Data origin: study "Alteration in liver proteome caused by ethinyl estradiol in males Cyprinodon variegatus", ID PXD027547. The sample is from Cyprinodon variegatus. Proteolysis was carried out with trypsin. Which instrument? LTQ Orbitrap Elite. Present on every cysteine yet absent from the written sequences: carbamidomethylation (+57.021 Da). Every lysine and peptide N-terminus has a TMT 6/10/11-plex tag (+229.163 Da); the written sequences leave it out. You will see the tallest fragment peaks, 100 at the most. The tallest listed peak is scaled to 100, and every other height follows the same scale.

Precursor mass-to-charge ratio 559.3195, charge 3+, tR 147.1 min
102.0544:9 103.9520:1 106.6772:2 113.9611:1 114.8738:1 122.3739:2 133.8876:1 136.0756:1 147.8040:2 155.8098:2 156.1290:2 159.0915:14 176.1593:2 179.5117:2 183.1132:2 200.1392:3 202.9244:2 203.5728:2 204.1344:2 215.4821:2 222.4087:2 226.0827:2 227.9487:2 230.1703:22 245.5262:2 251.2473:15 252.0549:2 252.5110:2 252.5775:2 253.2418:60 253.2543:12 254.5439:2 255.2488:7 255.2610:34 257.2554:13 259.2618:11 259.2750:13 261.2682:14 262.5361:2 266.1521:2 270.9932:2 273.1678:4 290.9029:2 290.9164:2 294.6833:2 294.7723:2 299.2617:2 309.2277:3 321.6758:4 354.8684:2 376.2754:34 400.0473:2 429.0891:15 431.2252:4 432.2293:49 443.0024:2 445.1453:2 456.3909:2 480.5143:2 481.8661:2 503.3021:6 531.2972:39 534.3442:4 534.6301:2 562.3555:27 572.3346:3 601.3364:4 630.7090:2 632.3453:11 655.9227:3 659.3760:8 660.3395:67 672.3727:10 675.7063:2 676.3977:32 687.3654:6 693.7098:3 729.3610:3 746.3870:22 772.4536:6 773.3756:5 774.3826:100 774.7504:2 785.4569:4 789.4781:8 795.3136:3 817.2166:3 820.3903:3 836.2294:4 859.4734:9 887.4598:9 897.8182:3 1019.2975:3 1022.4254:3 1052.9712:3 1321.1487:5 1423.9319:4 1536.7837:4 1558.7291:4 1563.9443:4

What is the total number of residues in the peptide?
Residues: 10.

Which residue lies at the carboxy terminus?
K, lysine.

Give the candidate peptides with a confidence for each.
{"SDVENILNWK": 0.99}

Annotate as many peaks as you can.
y1 = 376.2754, y2 = 562.3555, y3 = 676.3977, y4 = 789.4781, b2 = 432.2293, b3 = 531.2972, b4 = 660.3395, b5 = 774.3826, b6 = 887.4598, y2-NH3^2 = 273.1678, y3-NH3 = 659.3760, y4-NH3 = 772.4536, a3 = 503.3021, a4 = 632.3453, a5 = 746.3870, a6 = 859.4734, imm. E = 102.0544, imm. W = 159.0915, tag ion = 230.1703

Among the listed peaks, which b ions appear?
b2, b3, b4, b5 and b6.

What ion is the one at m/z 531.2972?
The peak at m/z 531.2972 belongs to b3, i.e. the first 3 residues (SDV), charge 1+.

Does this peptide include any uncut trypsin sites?
The peptide contains none.

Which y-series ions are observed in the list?
y1, y2, y3 and y4.